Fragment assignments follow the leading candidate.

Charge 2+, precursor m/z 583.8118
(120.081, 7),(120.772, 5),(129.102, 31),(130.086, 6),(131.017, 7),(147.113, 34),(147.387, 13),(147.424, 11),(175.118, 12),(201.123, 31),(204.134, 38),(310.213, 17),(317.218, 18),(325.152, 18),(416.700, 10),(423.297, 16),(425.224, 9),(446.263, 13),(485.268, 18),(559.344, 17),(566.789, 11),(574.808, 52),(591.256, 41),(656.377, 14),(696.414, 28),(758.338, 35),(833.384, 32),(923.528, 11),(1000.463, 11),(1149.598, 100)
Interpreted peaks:
m/z 147.11: y1 +K
m/z 204.13: y2 +G
m/z 317.22: y3 +L
m/z 446.26: y4 +E
m/z 559.34: y5 +L
m/z 923.53: y8 +NLH
m/z 129.10: y1-H2O
m/z 130.09: y1-NH3
m/z 591.26: b5-NH3
m/z 833.38: b7-NH3
m/z 416.70: b7-H2O++
m/z 574.81: prec-H2O++
Top hit: QDNLHLELGK, 99%
Chemical formula: C50H83N15O17 | Calculated monoisotopic mass: 1165.6091 Da | Precursor error: -0.1 ppm | Matched intensity: 46% | Cleavages seen: 6 of 9 | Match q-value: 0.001 | Protein: Semaphorin-1A-like (LOC113496405, A0A7E5VST9) | Order taken from the database: Q1-D2, N3-H5

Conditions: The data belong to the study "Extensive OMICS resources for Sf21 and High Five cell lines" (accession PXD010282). Species in the dataset: Spodoptera frugiperda and Trichoplusia ni. The peptides come from proteins digested with trypsin. These are deconvoluted peaks, so an ion of higher charge, the precursor included, can appear at its 1+ m/z.